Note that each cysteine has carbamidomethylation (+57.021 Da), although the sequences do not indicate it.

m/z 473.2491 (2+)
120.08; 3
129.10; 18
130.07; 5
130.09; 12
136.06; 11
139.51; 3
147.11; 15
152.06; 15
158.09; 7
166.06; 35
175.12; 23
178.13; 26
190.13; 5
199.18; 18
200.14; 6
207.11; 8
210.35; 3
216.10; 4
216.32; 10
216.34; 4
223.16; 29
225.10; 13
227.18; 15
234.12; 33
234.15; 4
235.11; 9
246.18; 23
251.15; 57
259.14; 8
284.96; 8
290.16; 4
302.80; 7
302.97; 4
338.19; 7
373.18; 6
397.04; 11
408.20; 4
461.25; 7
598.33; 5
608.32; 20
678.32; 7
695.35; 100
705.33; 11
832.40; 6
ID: LHSFANTR
Confidence: firm
Mods: none; Calculated mass: 944.4828 Da; Bonds covered: 5 of 7; Protein: Restriction endonuclease (PMI3141, B4F0V4); Taxon: Proteus mirabilis; Residues whose order the peaks leave open: A5-T7
Fragment assignments: 695.35 -> y6 | 251.15 -> b2 | 234.12 -> b4-H2O++ | 223.16 -> a2 | 175.12 -> y1 | 608.32 -> y5 | 225.10 -> internal HS | 235.11 -> internal SF | 207.11 -> internal SF-CO | 259.14 -> y2-NH3 | 158.09 -> y1-NH3 | 461.25 -> y4 | 678.32 -> y6-NH3 | 338.19 -> b3 | 832.40 -> y7 | 373.18 -> y3-NH3 | 216.10 -> internal NT | 120.08 -> imm. F

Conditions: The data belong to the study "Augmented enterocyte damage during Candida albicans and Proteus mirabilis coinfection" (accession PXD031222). The study covers Candida albicans and Proteus mirabilis HI4320. Recorded for this sample: strain: HI4320; medium: KBM cell culture medium; treatment: none (unconditioned medium); time: 5 h. Proteolytic enzyme: trypsin. The instrument was Q Exactive HF.